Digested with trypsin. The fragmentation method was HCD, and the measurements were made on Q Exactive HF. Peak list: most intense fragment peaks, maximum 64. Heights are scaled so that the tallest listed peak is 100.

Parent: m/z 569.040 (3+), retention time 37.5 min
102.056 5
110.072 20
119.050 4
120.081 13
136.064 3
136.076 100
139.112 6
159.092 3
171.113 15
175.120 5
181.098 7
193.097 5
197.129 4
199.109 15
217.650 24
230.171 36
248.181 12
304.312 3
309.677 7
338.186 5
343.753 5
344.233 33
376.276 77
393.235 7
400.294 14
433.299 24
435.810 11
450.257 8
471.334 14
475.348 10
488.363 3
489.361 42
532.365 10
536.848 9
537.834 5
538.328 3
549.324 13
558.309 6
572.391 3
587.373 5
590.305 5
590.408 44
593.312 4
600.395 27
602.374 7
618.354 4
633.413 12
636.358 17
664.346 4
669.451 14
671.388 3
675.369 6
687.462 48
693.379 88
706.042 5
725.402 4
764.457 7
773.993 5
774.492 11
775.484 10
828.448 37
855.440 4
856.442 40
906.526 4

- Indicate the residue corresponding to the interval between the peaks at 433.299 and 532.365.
  Between the peaks lies a gap of 99.066, matching valine (V), for which the residue mass is 99.068.

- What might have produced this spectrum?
  [+229.1629]-K[+229.1629]VIAAMTVGK[+229.1629] (prob. 99%)

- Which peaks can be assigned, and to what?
  230.17  tag ion
343.75  b2^2+
376.28  y1
400.29  b3^2+
433.30  y2
435.81  b4^2+
471.33  b5^2+
532.37  y3
536.85  b6^2+
587.37  b7^2+
633.41  y4
764.46  y5
906.53  y7

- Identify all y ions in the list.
  y1, y2, y3, y4, y5 and y7.

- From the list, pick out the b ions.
  b2, b3, b4, b5, b6 and b7.

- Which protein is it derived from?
  AP-2 complex subunit beta (Ap2b1, P62944), residues 36 to 45.